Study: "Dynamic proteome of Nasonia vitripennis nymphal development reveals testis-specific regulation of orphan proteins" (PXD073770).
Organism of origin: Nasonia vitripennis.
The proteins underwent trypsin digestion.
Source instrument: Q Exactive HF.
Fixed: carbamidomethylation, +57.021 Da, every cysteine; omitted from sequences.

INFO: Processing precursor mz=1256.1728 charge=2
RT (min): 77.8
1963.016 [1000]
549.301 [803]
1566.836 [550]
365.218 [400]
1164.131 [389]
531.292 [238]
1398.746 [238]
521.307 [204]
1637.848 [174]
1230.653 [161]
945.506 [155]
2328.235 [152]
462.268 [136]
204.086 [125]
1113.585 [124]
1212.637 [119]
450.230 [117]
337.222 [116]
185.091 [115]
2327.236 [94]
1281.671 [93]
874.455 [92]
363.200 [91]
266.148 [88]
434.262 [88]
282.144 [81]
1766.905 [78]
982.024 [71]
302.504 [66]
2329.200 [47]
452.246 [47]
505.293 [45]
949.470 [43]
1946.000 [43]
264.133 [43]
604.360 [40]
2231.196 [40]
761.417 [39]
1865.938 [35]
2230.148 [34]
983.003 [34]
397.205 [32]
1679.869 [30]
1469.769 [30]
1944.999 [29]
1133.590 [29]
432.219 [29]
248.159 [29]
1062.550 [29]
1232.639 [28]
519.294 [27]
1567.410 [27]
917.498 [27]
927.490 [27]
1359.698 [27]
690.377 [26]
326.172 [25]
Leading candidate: SPPPAVPVEAPAPAPAITEDVASVTK (0.99)
Mods: none | Precursor error: +1.7 ppm | Bond coverage: 19 of 25 | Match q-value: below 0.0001 | Protein match: Uncharacterized protein (100119412, A0A7M7G403) | Position in protein: 675-700
Identified fragments: 185.091 is b2; 248.159 is y2; 264.133 is b3-H2O; 266.148 is int PPA; 282.144 is b3; 363.200 is int PPPA; 365.218 is int PPAV; 397.205 is int PVEA; 432.219 is b5-H2O; 434.262 is y4; 450.230 is b5; 462.268 is int PPPAV; 505.293 is y5; 521.307 is a6; 531.292 is b6-H2O; 549.301 is b6; 604.360 is y6; 874.455 is b9; 917.498 is a10; 927.490 is b10-H2O; 945.506 is b10; 949.470 is y9; 982.024 is y20 2+; 1062.550 is y10; 1113.585 is b12; 1133.590 is y11; 1164.131 is y24 2+; 1212.637 is y25 2+; 1230.653 is y12; 1281.671 is b14; 1398.746 is y14; 1469.769 is y15; 1566.836 is y16; 1637.848 is y17; 1766.905 is y18; 1865.938 is y19; 1944.999 is y20-H2O; 1946.000 is y20-NH3; 1963.016 is y20; 2230.148 is y23; 2327.236 is y24; 2328.235 is y24 13C